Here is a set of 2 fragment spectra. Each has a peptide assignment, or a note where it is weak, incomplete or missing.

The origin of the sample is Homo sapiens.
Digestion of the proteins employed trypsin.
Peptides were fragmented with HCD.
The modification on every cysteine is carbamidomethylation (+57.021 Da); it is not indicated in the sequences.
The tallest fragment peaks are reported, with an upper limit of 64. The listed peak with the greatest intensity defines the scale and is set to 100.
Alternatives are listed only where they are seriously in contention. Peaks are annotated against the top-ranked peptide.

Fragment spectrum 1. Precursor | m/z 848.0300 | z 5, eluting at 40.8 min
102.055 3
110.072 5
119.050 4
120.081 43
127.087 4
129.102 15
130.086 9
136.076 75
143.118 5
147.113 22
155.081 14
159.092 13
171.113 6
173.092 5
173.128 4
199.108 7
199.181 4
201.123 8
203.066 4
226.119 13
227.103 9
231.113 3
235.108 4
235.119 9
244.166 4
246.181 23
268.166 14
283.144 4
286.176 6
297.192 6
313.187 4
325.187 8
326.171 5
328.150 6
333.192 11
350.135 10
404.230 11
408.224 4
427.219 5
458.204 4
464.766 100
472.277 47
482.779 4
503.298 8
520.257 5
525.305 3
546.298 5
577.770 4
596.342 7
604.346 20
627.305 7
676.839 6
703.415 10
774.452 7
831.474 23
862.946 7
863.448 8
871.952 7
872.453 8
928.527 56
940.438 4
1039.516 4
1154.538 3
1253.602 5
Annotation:
102.055	E immonium
120.081	F immonium
127.087	internal PG-CO
129.102	y1-H2O
130.086	y1-NH3
136.076	Y immonium
143.118	internal AV-CO
147.113	y1
155.081	internal PG
159.092	W immonium
171.113	internal AV
173.092	internal AT
173.128	internal TV-CO
199.108	internal PT
201.123	internal TV
203.066	internal SD
226.119	internal PGA
268.166	internal ATL-H2O
283.144	b3
286.176	internal ATL
313.187	internal LQA
325.187	internal PGAV
333.192	y2
350.135	internal SDF
404.230	y3
464.766	y9(2+)
503.298	y4
525.305	internal PGAVTV
546.298	y10(2+)
604.346	y5
703.415	y6
774.452	y7
831.474	y8
928.527	y9
Peptide matches:
  ANPTVTLFPPSSEELQANKATLVCLISDFYPGAVTVAWK selected as M+1 [0.40]
  ANPTVTLFPPSSEELQAN[Deamidated]KATLVCLISDFYPGAVTVAWK [0.20]
  ANPTVTLFPPSSEELQ[Deamidated]ANKATLVCLISDFYPGAVTVAWK [0.15]
  AN[Deamidated]PTVTLFPPSSEELQANKATLVCLISDFYPGAVTVAWK [0.10]

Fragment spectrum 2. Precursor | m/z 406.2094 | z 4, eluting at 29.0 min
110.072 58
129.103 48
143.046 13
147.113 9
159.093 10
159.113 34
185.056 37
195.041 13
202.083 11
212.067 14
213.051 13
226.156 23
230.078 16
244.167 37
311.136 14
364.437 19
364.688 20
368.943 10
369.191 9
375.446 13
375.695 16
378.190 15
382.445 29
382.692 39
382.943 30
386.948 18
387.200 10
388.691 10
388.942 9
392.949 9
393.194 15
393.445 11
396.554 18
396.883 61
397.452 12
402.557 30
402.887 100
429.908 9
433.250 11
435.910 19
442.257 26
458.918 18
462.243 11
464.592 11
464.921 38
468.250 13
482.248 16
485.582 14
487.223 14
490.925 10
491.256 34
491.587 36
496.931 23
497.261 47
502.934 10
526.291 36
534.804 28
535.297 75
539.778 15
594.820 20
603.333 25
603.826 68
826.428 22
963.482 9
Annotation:
110.072	H immonium
129.103	y1-H2O
147.113	y1
159.093	W immonium
202.083	a2
212.067	b2-H2O
213.051	b2-NH3
226.156	y2-H2O
230.078	b2
244.167	y2
402.887	y9(3+)
433.250	y7-H2O(2+)
435.910	y10(3+)
442.257	y7(2+)
464.921	y11(3+)
502.934	y12(3+)
526.291	y8-H2O(2+)
535.297	y8(2+)
594.820	y9-H2O(2+)
603.826	y9(2+)
Peptide matches:
  DNSVHWERPQ[Deamidated]KPK [0.99]
Theoretical neutral mass: 1620.8009 Da
Intensity explained: 42%
Bonds covered: 8 of 12
Order taken from the database: E7-K11